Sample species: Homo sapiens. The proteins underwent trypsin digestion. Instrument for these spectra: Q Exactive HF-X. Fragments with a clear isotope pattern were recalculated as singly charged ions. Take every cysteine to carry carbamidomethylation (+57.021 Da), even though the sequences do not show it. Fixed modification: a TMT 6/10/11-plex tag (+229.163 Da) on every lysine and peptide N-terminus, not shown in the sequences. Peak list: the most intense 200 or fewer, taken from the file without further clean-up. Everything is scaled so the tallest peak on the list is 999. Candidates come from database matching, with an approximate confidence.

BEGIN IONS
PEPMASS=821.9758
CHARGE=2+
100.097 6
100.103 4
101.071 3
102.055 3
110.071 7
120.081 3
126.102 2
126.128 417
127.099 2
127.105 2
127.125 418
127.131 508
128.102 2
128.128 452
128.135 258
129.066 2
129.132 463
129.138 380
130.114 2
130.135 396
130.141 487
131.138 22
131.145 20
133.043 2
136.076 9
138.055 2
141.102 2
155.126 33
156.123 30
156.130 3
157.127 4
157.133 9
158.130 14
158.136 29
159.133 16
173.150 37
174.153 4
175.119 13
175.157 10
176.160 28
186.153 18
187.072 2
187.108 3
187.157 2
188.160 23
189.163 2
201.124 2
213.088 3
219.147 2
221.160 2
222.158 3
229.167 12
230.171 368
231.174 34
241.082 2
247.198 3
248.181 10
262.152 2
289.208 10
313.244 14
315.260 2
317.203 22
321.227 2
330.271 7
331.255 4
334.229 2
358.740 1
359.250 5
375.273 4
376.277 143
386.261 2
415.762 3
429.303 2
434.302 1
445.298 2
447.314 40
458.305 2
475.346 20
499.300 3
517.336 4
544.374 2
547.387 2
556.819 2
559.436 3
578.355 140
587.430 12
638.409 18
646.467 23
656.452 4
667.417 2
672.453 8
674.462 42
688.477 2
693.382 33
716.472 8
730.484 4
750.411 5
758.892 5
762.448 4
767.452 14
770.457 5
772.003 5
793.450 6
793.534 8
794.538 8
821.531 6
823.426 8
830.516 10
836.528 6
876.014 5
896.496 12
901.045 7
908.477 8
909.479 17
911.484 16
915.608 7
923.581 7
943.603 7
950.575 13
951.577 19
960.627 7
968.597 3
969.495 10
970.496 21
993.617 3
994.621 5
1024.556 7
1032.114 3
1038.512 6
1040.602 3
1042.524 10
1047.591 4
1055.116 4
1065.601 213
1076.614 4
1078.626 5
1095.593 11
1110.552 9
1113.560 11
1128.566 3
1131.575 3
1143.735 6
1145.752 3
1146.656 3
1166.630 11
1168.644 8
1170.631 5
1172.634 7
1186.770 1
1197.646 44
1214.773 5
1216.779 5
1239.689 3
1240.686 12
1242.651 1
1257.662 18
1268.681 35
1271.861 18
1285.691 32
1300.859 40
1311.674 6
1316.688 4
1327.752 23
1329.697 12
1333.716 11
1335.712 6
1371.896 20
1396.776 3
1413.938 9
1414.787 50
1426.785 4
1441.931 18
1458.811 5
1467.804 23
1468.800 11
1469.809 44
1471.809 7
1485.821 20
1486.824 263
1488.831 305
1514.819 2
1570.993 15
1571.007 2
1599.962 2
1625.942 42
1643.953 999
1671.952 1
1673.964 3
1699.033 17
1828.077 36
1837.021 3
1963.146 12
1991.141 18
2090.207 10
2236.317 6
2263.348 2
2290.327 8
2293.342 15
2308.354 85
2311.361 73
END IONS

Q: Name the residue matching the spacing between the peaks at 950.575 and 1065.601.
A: The spacing comes out at 115.026. That corresponds to aspartate (D), residue mass 115.027.

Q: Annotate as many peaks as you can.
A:
376.277 → y1
447.314 → y2
578.355 → y3
693.382 → y4
969.495 → y6
317.203 → b1
674.462 → b2
950.575 → b4
1065.601 → b5
359.250 → y1-NH3
429.303 → y2-H2O
656.452 → b2-H2O
1047.591 → b5-H2O
289.208 → a1
646.467 → a2
793.534 → a3
102.055 → imm E
120.081 → imm F
230.171 → intact tag
126.128 → reporter
127.125 → reporter
127.131 → reporter
128.128 → reporter
128.135 → reporter
129.132 → reporter
129.138 → reporter
130.135 → reporter
130.141 → reporter
131.138 → reporter
131.145 → reporter
231.174 → intact tag 13C

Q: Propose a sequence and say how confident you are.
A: SKFEDMAK (high)

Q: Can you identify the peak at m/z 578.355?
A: m/z 578.355 is assigned as y3, that is, the last 3 residues (MAK), charge 1+.

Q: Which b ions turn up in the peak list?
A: b1, b2, b4 and b5.

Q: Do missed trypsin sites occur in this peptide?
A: 1 missed: after K2.